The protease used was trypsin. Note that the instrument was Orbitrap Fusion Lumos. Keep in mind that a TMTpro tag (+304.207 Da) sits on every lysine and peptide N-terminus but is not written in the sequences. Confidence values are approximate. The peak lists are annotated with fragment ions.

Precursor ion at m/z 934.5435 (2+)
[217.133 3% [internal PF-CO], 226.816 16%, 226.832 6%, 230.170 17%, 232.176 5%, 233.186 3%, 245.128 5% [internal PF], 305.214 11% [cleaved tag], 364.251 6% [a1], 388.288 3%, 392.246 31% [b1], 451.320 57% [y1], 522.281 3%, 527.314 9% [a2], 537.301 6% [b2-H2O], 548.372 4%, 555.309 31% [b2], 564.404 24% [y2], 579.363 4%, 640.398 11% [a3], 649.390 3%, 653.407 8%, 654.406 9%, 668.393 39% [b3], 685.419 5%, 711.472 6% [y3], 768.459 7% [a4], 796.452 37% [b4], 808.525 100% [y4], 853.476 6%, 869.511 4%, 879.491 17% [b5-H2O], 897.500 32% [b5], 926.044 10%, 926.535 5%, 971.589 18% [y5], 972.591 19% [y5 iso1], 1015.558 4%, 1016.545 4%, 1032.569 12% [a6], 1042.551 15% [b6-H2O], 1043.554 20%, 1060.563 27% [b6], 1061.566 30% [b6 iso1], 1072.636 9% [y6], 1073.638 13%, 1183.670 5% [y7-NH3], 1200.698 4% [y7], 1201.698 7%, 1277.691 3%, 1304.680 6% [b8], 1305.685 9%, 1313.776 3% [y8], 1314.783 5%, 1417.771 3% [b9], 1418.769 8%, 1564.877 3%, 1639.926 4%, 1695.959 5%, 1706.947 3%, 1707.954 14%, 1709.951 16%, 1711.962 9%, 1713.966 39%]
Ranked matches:
#1 SYLQTYPFIK	0.99
Elemental formula: C78[13C]14H140N14[15N]4O22; Theoretical neutral mass: 1867.0741 Da; Backbone bonds with an ion: 9 of 9; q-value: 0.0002; Neutral mass: 1867.072 Da; Residues the ladder does not order: none